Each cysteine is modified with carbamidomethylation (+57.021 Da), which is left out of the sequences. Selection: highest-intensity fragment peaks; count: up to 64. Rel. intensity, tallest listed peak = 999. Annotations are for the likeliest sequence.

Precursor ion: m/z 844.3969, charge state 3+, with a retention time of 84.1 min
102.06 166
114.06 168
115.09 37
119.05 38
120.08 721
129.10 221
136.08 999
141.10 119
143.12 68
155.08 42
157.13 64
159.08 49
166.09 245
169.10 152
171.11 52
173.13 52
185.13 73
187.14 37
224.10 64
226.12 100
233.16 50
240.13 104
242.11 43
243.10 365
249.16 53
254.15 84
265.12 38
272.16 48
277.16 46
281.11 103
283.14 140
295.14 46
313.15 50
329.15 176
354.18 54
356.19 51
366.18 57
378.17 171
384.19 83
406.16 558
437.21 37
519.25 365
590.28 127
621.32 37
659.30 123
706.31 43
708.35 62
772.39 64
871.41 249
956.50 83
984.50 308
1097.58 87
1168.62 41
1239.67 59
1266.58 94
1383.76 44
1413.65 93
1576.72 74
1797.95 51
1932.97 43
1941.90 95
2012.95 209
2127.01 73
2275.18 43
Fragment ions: Imm-E 102.06 | b1 114.06 | Imm-F 120.08 | Imm-Y 136.08 | internal LA-CO 157.13 | internal AS 159.08 | y1 166.09 | internal LA 185.13 | b2 243.10 | internal YL-CO 249.16 | internal LAS-H2O 254.15 | internal LAS 272.16 | internal YL 277.16 | y2 329.15 | a3 378.17 | b3 406.16 | b4 519.25 | b5 590.28 | b6-H2O 659.30 | b7-H2O 772.39 | y13-H2O 1576.72 | y16 1941.90 | y17 2012.95
Call: [+42.0106]-AEYLASIFGTEKDKVNCSFYF [90%]
Mods: acetylation on the N-terminus
Mass error: -1.5 ppm
Explained intensity: 61%
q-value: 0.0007
Order not fixed by the main ion series: S6-F19

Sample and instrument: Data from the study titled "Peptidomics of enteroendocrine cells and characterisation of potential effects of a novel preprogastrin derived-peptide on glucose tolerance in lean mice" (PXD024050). The specimen is from Mus musculus. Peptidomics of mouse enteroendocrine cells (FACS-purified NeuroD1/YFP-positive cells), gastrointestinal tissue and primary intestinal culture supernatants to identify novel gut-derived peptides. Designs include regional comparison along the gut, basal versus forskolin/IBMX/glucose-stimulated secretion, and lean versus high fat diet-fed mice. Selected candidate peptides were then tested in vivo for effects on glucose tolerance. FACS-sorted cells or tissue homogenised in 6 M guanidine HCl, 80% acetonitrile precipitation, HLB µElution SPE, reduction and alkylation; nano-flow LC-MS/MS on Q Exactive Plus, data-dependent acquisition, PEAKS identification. These are peptides measured without any protease digest.